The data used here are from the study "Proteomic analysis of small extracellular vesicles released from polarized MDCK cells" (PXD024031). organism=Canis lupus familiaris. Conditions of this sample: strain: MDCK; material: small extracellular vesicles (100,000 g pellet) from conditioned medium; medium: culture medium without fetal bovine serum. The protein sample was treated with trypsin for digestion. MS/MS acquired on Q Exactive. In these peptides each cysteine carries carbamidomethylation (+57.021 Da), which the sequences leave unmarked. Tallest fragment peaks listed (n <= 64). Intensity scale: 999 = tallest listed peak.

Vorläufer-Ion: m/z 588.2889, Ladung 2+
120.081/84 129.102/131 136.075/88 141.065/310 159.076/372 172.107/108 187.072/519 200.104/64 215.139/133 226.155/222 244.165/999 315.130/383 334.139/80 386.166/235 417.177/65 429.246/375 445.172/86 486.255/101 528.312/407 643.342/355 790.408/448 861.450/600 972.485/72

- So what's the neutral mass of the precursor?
  Taking the proton mass 1.00728 off the m/z and then multiplying by 2 gives 1174.563 Da.

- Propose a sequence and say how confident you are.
  GEQAFDVGQPK
Confidence in the match: confident
Other possibilities: nothing close

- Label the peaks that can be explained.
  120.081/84 [F immonium] 129.102/131 [y1-H2O] 136.075/88 [unknown] 141.065/310 [unknown] 159.076/372 [a2] 172.107/108 [internal QA-CO] 187.072/519 [b2] 200.104/64 [internal QA] 215.139/133 [unknown] 226.155/222 [y2-H2O] 244.165/999 [y2] 315.130/383 [b3] 334.139/80 [internal AFD] 386.166/235 [b4] 417.177/65 [unknown] 429.246/375 [y4] 445.172/86 [unknown] 486.255/101 [y9-H2O^2] 528.312/407 [y5] 643.342/355 [y6] 790.408/448 [y7] 861.450/600 [y8] 972.485/72 [y9-NH3]

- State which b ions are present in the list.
  b2, b3 and b4.